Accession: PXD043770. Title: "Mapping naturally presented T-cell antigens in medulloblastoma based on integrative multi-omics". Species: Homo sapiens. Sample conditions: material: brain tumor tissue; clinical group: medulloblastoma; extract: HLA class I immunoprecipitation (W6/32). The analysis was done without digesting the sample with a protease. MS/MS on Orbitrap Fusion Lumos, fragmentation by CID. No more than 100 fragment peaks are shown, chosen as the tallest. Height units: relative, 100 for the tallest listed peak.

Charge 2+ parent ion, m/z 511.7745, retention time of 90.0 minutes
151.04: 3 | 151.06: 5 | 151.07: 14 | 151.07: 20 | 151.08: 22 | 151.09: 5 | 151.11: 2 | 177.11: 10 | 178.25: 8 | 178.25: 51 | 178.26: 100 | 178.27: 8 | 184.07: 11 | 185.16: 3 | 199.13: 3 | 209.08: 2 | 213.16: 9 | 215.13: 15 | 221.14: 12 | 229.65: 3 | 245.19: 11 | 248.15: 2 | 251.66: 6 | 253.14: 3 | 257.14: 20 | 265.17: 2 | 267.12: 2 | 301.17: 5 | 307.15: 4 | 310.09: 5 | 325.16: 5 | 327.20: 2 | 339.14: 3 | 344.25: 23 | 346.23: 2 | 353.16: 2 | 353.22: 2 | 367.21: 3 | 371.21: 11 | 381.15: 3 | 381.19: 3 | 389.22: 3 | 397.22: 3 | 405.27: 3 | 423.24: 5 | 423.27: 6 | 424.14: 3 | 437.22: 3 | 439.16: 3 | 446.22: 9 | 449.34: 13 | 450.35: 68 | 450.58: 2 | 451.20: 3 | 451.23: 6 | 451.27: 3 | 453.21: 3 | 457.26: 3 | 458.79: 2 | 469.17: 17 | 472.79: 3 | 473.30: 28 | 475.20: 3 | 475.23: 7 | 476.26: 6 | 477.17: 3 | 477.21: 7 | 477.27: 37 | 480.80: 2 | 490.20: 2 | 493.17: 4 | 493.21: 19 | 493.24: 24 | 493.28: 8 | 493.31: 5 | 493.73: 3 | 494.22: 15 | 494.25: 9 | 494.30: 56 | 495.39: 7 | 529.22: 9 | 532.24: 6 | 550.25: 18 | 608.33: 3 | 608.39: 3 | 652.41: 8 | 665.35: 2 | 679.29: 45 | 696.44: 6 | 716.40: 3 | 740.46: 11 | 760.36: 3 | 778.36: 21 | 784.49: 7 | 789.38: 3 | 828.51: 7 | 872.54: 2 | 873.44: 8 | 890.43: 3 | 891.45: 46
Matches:
* SFDSLEVLL (very high)
Modifications: none; Formula: C47H75N9O16; Error: +1.2 ppm; Matched intensity: 20%; Bond coverage: 4 of 8; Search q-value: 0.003; Species: Homo sapiens; Measured neutral mass: 1021.534 Da
Ion assignments: 891.45 (b(8)), 679.29 (b(6)), 473.30 (y(4)), 344.25 (y(3)), 778.36 (b(7)), 550.25 (b(5)), 245.19 (y(2)), 873.44 (b(8)-H2O), 532.24 (b(5)-H2O), 760.36 (b(7)-H2O)